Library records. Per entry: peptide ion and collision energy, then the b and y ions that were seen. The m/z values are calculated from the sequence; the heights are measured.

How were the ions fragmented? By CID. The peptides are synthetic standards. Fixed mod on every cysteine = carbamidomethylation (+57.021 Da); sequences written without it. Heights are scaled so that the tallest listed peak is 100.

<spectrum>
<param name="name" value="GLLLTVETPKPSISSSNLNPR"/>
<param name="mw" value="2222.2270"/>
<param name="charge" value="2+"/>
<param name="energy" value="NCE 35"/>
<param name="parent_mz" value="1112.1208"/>
<mz>386.215 498.329 499.299 597.397 613.342 650.354 698.881 700.374 726.440 749.405 787.406 813.926 827.487 863.460 874.438 913.984 970.526 987.522 1027.068 1074.554 1171.607 1299.702 1349.804 1396.754 1436.836 1497.802 1626.845 1725.913 1826.961 1838.027 1952.070</mz>
<intensity>1 2 2 3 2 2 2 2 2 4 2 2 4 5 12 10 8 9 6 2 56 5 3 100 1 30 21 7 6 2 4</intensity>
<ann>"y3+" "b5+" "y4+" "b6+" "y5+" "y12++" "y13++" "y6+" "b7+" "y14++" "y7+" "y15++" "b8+" "y16++" "y8+" "y17++" "y18++" "y9+" "y19++" "y10+" "y11+" "y12+" "b13+" "y13+" "b14+" "y14+" "y15+" "y16+" "y17+" "b18+" "b19+"</ann>
</spectrum>

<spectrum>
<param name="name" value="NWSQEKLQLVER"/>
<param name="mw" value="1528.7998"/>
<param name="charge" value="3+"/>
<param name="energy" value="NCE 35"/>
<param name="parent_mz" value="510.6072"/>
<mz>175.119 202.119 301.130 304.162 322.690 379.232 387.182 388.162 403.230 443.279 516.314 564.296 571.830 613.830 615.346 644.373 645.263 678.351 708.386 757.457 773.358 885.552 886.442 1014.594</mz>
<intensity>12 5 1 23 14 22 7 3 100 28 77 55 6 16 8 95 30 12 22 13 16 2 11 3</intensity>
<ann>"y1+" "y3++" "b2+" "y2+" "y5++" "y6++" "b6++" "b3+" "y3+" "y7++" "y4+" "b9++" "y9++" "b10++" "y10++" "y5+" "b5+" "b11++" "y11++" "y6+" "b6+" "y7+" "b7+" "y8+"</ann>
</spectrum>

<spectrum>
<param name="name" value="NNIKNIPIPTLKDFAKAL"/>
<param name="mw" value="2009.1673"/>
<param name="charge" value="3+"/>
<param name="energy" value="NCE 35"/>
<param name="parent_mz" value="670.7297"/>
<mz>203.139 229.093 331.234 332.687 342.177 396.734 397.730 402.271 453.276 454.272 470.272 502.798 503.800 549.340 552.327 553.322 584.315 608.869 609.864 657.395 664.366 697.399 713.937 731.425 770.958 792.461 794.452 804.959 835.006 840.478 891.548 904.525 905.545 907.536 940.044 948.569 1006.593 1103.646 1105.636 1218.720 1313.783</mz>
<intensity>2 7 4 3 14 2 25 1 7 9 3 1 2 11 100 15 5 2 3 14 5 30 5 18 19 11 5 5 33 16 20 64 23 59 3 2 4 46 10 1 2</intensity>
<ann>"y2+" "b2+" "y3+" "y6++" "b3+" "y7++" "b7++" "y4+" "y8++" "b8++" "b4+" "b9++" "y9++" "y5+" "y10++" "b10++" "b5+" "y11++" "b11++" "y12++" "y6+" "b6+" "y13++" "b13++" "y14++" "y7+" "b7+" "b14++" "y15++" "b15++" "y16++" "b16++" "y8+" "b8+" "b17++" "y17++" "y9+" "y10+" "b10+" "b11+" "y12+"</ann>
</spectrum>

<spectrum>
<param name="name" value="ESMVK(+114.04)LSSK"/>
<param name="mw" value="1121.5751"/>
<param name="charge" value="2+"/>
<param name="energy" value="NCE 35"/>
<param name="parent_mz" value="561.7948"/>
<mz>217.082 234.145 321.177 338.703 348.122 388.237 401.710 434.261 447.191 453.758 488.742 497.273 676.399 689.329 775.467 802.413 889.445 906.508 976.477</mz>
<intensity>3 13 43 1 7 15 5 74 8 32 5 13 100 11 25 9 6 12 8</intensity>
<ann>"b2+" "y2+" "y3+" "y5++" "b3+" "y6++" "b6++" "y4+" "b4+" "y7++" "b8++" "y8++" "y5+" "b5+" "y6+" "b6+" "b7+" "y7+" "b8+"</ann>
</spectrum>

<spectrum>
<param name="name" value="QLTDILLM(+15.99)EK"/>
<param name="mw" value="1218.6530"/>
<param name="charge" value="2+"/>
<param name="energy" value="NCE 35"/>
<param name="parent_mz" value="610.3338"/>
<mz>242.150 276.155 325.183 343.198 381.725 423.191 439.239 458.225 489.762 536.275 546.305 571.309 649.359 684.393 762.443 797.477 877.470 944.512 978.518 1073.555 1091.602</mz>
<intensity>8 8 1 3 2 60 1 4 12 65 5 11 100 6 21 5 15 3 33 2 4</intensity>
<ann>"b2+" "y2+" "y5++" "b3+" "y6++" "y3+" "y7++" "b4+" "y8++" "y4+" "y9++" "b5+" "y5+" "b6+" "y6+" "b7+" "y7+" "b8+" "y8+" "b9+" "y9+"</ann>
</spectrum>